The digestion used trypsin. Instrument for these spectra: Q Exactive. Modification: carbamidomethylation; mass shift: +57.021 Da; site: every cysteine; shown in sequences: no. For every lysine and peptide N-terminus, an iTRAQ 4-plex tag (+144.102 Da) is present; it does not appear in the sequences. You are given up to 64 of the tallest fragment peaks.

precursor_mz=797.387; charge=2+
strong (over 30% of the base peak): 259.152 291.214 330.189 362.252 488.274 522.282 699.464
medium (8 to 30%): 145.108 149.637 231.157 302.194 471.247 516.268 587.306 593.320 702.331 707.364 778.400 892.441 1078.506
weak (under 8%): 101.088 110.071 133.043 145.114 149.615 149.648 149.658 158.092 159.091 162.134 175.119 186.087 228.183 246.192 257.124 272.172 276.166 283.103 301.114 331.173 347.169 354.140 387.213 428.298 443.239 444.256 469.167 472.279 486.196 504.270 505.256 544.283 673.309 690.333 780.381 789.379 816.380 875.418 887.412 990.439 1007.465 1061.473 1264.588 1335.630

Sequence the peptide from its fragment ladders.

Charge 2+ and m/z 797.387 put the neutral mass of the precursor at 1592.759 Da.

From the C-terminus, the y series, with water plus one proton (19.018) as its origin:
y1 291.214: +272.196 = K(+144.10)
y2 362.252: +71.038 = A
y3 522.282: +160.030 = C(+57.02)
y4 593.320: +71.038 = A
y5 707.364: +114.044 = N
y6 778.400: +71.036 = A
y7 892.441: +114.041 = N
y8 1007.465: +115.024 = D
y9 1078.506: +71.041 = A
y10 1264.588: +186.082 = W
y11 1335.630: +71.042 = A
The whole peptide (MH+) lies 258.14 above the last y ion, matching N with the terminal +144.10

b ions in order from the N-terminus, measured from a proton (1.007):
b1 259.152: +258.145 = N with the terminal +144.10
b2 330.189: +71.037 = A
b3 516.268: +186.079 = W
b4 587.306: +71.038 = A
b5 702.331: +115.025 = D
b6 816.380: +114.049 = N
b7 887.412: +71.032 = A

matched_peptide = NAWADNANACAK; calculated_mass = 1592.761 Da.

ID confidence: high
Explained peaks: y(1) 291.214 | y(2) 362.252 | y(3) 522.282 | y(4) 593.320 | y(5) 707.364 | y(6) 778.400 | y(7) 892.441 | y(8) 1007.465 | y(9) 1078.506 | y(10) 1264.588 | y(11) 1335.630 | b(1) 259.152 | b(2) 330.189 | b(3) 516.268 | b(4) 587.306 | b(5) 702.331 | b(6) 816.380 | b(7) 887.412 | y(3)-H2O 504.270 | y(3)-NH3 505.256 | y(5)-NH3 690.333 | y(7)-NH3 875.418 | y(8)-NH3 990.439 | y(9)-NH3 1061.473 | a(1) 231.157 | a(2) 302.194 | a(3) 488.274 | int. NA-CO 158.092 | int. NA 186.087 | int. ANA 257.124 | int. ADN 301.114 | C(cam) immonium 133.043 | W immonium 159.091 | tag ion 145.108